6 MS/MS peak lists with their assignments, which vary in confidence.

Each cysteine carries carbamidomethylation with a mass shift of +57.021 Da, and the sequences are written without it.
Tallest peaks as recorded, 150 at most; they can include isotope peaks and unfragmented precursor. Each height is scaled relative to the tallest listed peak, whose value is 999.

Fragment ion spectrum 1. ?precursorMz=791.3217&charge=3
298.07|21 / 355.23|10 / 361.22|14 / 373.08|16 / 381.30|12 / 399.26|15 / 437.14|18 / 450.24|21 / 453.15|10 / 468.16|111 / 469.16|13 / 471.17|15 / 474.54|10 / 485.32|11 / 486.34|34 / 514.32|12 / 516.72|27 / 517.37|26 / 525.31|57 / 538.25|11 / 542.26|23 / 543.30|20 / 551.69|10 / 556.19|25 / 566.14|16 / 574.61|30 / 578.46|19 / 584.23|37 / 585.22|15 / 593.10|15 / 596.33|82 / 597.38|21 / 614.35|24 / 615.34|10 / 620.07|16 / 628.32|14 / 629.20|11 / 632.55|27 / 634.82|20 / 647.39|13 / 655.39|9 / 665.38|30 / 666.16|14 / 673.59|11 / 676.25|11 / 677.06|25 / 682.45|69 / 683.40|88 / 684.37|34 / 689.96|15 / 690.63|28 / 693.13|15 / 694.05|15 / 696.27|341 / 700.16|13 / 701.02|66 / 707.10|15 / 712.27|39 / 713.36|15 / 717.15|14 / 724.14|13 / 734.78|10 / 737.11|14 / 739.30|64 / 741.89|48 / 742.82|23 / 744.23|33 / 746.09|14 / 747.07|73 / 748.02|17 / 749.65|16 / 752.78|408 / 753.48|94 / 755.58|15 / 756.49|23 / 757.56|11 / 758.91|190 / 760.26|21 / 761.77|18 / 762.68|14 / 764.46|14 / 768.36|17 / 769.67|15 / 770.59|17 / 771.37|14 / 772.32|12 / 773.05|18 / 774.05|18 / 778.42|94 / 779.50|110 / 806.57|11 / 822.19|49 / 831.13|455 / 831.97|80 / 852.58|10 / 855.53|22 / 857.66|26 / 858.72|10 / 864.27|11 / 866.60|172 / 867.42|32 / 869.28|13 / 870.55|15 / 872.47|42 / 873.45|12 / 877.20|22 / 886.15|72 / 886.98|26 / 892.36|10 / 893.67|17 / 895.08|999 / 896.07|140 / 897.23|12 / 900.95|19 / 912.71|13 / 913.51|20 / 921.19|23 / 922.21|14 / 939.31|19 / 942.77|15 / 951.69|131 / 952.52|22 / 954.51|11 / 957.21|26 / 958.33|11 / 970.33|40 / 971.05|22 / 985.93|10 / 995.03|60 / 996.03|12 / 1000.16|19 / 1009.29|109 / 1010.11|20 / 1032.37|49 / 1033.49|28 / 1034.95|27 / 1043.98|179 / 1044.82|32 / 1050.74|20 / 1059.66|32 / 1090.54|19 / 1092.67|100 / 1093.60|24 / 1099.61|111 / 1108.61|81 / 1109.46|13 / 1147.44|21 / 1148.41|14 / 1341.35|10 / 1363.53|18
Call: STS[Phospho]DLGASPITDDCPFNDHSR
Probability correct: 0.55
Not ruled out: S[Phospho]TSDLGASPITDDCPFNDHSR, 0.25; ST[Phospho]SDLGASPITDDCPFNDHSR, 0.20
Identified fragments (first sequence): 872.47 y7, 1032.37 y8, 1147.44 y9, 682.45 y11++, 831.13 y14++, 866.60 y15++, 895.08 y16++, 951.69 y17++, 1092.67 y19++, 584.23 b5, 712.27 b7, 1099.61 b20++, 778.42 y13-H2O++, 696.27 y19-H3PO4+++, 486.34 b5-H3PO4, 614.35 b7-H3PO4, 1009.29 b10 or y18++, 758.91 prec-H3PO4+++, 585.22 b5 iso1, 615.34 b7-H3PO4 iso1, 713.36 b7 iso1, 873.45 y7 iso1, 1033.49 y8 iso1, 1148.41 y9 iso1

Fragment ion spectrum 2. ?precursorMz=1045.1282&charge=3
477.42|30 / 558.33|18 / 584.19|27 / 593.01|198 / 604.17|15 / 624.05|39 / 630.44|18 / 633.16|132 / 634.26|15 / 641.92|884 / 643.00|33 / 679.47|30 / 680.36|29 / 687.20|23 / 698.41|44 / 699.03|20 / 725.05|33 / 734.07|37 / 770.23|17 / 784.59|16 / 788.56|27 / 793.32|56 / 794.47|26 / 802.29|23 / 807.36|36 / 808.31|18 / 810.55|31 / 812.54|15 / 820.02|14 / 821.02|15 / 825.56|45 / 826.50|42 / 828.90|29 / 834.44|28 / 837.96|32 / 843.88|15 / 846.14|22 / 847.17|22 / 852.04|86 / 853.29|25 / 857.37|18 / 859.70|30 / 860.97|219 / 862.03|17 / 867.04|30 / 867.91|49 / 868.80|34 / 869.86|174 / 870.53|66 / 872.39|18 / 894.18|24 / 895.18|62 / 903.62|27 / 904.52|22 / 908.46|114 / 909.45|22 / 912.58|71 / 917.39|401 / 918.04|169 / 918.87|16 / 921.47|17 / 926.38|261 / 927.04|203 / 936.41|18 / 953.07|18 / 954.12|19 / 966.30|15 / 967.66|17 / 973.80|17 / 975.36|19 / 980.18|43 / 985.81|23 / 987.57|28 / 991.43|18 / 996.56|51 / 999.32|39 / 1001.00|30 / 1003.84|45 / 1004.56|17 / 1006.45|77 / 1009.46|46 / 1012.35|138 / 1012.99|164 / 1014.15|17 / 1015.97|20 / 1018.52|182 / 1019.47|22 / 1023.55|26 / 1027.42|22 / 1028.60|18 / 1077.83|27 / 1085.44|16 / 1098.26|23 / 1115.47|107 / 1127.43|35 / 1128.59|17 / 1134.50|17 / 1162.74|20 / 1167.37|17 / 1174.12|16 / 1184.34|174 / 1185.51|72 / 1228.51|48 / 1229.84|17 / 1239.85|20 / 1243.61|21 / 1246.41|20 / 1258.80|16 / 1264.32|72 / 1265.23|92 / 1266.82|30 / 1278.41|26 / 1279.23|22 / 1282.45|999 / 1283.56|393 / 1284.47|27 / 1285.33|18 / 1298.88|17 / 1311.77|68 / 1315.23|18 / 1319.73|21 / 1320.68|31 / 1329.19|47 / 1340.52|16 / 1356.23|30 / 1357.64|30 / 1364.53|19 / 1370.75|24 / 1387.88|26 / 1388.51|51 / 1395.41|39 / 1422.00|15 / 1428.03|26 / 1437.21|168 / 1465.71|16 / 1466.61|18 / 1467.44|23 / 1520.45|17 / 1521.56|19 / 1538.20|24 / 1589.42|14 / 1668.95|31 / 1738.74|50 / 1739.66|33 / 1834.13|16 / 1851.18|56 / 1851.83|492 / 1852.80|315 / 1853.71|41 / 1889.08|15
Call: TVDDGIHELFTEYM[Oxidation]ALPS[Phospho]PQNTTSEGGK
Probability correct: 0.98
Modified residues: oxidation on M14 and phosphorylation on S18; Matched intensity: 55%
Identified fragments: 793.32 y8, 1018.52 y10, 1282.45 y12, 641.92 y12++, 734.07 y14++, 807.36 y15++, 1127.43 b10, 1228.51 b11, 1357.64 b12, 834.44 b14++, 1738.74 b15, 869.86 b15++, 1851.83 b16, 926.38 b16++, 1329.19 b23++, 1437.21 b25++, 1184.34 y12-H3PO4, 860.97 b15-H2O++, 917.39 b16-H2O++, 1009.46 b18-H3PO4++, 1012.35 prec-H3PO4+++, 794.47 y8 iso1, 1019.47 y10 iso1, 1128.59 b10 iso1, 1283.56 y12 iso1, 1739.66 b15 iso1, 1852.80 b16 iso1

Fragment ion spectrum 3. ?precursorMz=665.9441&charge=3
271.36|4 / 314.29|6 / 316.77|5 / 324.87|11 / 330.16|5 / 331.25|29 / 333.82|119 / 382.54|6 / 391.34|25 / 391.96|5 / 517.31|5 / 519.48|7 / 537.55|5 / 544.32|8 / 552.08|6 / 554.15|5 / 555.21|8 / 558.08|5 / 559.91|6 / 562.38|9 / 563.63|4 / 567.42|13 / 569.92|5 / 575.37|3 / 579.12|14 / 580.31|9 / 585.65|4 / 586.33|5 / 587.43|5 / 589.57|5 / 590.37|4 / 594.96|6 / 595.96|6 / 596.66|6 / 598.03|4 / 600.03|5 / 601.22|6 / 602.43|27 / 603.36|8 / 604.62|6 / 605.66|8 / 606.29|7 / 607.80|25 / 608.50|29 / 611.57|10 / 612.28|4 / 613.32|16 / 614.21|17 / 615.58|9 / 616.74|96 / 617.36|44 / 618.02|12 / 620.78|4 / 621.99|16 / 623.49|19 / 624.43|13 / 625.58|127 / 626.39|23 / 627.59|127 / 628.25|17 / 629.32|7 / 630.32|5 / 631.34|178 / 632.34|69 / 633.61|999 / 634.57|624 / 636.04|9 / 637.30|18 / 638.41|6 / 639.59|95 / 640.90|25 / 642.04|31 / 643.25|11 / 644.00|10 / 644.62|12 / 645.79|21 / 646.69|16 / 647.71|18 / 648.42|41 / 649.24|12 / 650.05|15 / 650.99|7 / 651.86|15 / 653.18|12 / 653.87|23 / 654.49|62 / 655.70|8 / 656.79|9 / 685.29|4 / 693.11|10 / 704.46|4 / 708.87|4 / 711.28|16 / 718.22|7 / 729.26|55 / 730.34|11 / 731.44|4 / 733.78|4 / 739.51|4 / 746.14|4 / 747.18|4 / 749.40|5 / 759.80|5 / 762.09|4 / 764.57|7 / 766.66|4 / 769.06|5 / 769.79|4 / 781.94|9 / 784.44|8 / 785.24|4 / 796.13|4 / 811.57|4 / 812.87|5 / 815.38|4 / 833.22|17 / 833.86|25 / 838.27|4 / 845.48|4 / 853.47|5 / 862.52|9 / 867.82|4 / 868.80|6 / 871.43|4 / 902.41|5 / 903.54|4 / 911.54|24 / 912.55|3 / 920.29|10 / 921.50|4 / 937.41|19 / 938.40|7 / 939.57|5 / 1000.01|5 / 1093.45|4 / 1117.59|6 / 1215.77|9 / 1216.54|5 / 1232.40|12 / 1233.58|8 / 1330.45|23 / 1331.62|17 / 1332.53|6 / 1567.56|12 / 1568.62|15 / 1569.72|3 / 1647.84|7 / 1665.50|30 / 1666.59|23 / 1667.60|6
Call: SSSGSRS[Phospho]PPYEDGYDRR
Probability correct: 0.35
Not ruled out: SSS[Phospho]GSRSPPYEDGYDRR, 0.15; SS[Phospho]SGSRSPPYEDGYDRR, 0.15; S[Phospho]SSGSRSPPYEDGYDRR, 0.10
Identified fragments (first sequence): 331.25 y2, 333.82 y5++, 391.34 y6++, 729.26 b7, 608.50 b11++, 1330.45 b12, 1665.50 b15, 648.42 y5-H2O, 625.58 y10-H2O++, 631.34 b7-H3PO4, 616.74 b12-H3PO4++, 633.61 prec-H3PO4+++, 632.34 b7-H3PO4 iso1, 649.24 y5-H2O iso1, 730.34 b7 iso1, 1331.62 b12 iso1, 1666.59 b15 iso1

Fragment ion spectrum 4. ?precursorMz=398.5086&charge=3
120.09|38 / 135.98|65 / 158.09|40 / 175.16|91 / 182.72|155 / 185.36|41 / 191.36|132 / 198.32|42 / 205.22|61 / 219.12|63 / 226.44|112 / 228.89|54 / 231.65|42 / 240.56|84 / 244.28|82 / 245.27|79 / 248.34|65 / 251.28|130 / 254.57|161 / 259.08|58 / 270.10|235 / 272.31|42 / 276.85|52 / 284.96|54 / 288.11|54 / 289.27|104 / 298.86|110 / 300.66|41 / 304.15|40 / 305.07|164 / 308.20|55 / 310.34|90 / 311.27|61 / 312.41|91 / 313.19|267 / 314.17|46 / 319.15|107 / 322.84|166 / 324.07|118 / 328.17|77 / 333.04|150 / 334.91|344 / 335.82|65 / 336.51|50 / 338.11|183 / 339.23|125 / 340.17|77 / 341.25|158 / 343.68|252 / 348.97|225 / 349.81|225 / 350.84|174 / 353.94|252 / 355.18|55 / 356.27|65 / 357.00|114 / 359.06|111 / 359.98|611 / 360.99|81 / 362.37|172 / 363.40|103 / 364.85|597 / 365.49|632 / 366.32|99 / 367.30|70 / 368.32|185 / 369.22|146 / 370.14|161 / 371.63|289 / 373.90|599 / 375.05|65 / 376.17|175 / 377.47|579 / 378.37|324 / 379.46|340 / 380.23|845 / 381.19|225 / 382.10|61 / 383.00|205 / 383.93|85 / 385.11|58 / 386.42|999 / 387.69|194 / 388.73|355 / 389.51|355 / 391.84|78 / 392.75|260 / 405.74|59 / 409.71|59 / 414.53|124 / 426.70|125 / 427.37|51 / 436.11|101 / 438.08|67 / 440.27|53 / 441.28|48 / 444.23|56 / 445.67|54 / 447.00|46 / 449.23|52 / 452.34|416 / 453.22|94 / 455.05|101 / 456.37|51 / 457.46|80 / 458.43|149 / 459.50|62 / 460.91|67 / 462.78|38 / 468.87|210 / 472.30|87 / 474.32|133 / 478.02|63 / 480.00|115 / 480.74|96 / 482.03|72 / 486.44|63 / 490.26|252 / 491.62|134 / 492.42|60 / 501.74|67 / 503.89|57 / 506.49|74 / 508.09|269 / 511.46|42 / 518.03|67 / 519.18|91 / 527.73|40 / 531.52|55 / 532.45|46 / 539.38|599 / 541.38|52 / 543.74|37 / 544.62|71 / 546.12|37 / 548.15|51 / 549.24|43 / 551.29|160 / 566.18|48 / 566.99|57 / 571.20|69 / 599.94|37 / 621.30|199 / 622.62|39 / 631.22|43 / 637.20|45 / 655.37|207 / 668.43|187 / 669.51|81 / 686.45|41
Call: RS[Phospho]PSFSYNR
Probability correct: 0.85
Not ruled out: RSPS[Phospho]FSYNR, 0.15
Modified residues: phosphorylation on S2; Matched intensity: 7%
Identified fragments (first sequence): 175.16 y1, 289.27 y2, 452.34 y3, 539.38 y4, 686.45 y5, 655.37 b5

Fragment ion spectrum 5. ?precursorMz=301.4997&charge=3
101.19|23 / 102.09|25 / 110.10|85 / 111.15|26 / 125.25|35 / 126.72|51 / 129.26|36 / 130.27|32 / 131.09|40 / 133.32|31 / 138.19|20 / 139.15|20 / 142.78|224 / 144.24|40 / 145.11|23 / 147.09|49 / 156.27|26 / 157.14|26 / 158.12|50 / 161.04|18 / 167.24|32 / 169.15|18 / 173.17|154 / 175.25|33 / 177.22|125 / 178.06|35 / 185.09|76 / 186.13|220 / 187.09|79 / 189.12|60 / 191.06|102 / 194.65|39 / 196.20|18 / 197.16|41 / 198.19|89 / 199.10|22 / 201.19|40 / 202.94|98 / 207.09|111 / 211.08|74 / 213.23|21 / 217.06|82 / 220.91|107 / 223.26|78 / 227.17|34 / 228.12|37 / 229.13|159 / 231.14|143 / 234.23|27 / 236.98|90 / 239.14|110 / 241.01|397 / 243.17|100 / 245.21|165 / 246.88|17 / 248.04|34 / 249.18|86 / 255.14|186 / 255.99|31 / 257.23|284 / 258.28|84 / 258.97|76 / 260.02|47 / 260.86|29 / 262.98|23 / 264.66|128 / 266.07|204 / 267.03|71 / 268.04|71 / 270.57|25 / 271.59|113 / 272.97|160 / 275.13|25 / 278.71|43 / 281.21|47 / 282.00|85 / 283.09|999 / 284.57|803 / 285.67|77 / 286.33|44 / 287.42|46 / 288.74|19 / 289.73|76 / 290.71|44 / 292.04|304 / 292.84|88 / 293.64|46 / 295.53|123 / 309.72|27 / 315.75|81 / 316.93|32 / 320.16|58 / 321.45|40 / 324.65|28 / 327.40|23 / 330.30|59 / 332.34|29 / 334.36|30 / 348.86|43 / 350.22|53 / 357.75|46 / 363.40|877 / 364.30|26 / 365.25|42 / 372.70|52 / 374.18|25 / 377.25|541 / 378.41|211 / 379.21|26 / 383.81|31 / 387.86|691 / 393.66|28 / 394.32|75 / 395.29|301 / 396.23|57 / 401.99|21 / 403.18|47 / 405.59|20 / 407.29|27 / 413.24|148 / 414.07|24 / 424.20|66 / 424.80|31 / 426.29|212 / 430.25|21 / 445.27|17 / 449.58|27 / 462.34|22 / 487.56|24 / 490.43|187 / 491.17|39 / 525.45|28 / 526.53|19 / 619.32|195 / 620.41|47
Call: RYGLEHK
Probability correct: 0.90
Modified residues: none; Matched intensity: 14%; Protein: Probable NADH dehydrogenase [ubiquinone] 1 alpha subcomplex subunit 12 (At3g03100, Q9M9M9)
Identified fragments: 142.78 y2++, 413.24 y3, 292.04 y5++, 377.25 b3, 619.32 b5, 395.29 y3-H2O, 110.10 imm. H, 414.07 y3 iso1, 620.41 b5 iso1

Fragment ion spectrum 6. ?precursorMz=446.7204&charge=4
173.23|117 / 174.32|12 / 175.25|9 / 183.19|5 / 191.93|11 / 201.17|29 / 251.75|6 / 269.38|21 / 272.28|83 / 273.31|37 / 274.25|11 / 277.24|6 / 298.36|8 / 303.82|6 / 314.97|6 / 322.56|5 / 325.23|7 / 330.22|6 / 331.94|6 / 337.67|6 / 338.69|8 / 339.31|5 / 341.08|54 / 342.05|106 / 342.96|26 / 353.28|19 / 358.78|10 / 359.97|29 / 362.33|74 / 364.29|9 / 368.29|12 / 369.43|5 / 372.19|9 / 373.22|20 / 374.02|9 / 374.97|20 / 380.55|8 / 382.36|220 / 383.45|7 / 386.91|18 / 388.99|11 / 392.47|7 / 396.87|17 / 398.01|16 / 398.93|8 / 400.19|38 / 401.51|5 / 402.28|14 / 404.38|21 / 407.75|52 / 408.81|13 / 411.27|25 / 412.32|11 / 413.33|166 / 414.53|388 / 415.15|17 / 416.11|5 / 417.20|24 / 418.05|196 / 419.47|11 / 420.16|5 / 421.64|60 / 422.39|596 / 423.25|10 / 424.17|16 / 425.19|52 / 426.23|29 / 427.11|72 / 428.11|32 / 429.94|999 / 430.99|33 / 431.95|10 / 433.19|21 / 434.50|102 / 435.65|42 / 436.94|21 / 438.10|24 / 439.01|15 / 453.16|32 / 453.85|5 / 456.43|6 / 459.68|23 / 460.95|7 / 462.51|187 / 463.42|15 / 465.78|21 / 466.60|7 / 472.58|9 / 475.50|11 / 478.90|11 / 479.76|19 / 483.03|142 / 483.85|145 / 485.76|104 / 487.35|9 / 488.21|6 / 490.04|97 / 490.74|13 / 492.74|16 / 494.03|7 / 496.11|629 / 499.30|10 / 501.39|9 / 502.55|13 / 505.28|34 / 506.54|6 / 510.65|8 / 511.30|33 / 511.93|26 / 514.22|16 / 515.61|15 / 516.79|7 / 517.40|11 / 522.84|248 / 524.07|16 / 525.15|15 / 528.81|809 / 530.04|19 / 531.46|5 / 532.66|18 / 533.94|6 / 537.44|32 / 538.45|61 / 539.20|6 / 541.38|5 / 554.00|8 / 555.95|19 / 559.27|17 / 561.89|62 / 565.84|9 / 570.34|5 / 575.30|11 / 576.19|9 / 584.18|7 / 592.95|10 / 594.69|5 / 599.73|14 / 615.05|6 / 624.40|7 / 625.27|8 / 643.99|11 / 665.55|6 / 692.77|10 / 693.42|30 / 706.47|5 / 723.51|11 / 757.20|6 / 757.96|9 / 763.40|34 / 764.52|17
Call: T[Phospho]VETRPRTPEHQPR
Probability correct: 0.45
Not ruled out: TVETRPRT[Phospho]PEHQPR, 0.35; TVET[Phospho]RPRTPEHQPR, 0.15
Identified fragments (first sequence): 272.28 y2, 400.19 y3, 763.40 y6, 413.33 b4-H3PO4, 429.94 b11-H3PO4+++, 462.51 b8-H3PO4++ or b11+++, 422.39 prec-H3PO4++++, 764.52 y6 iso1

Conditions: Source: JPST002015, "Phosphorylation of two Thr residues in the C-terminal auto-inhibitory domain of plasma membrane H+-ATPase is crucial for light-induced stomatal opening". Sample source (organism): Arabidopsis thaliana. The study asks how blue light activates the plasma membrane H+-ATPase in Arabidopsis guard cells. Guard cell protoplasts pre-illuminated with red light were given a blue light pulse and sampled before and at timepoints after the pulse for phosphoproteome analysis. Site-directed mutants of AHA1 phosphosites were used to test function. The digesting enzyme was trypsin. Analysis was carried out on LTQ Orbitrap. Fragment m/z values are accurate only to about 0.5.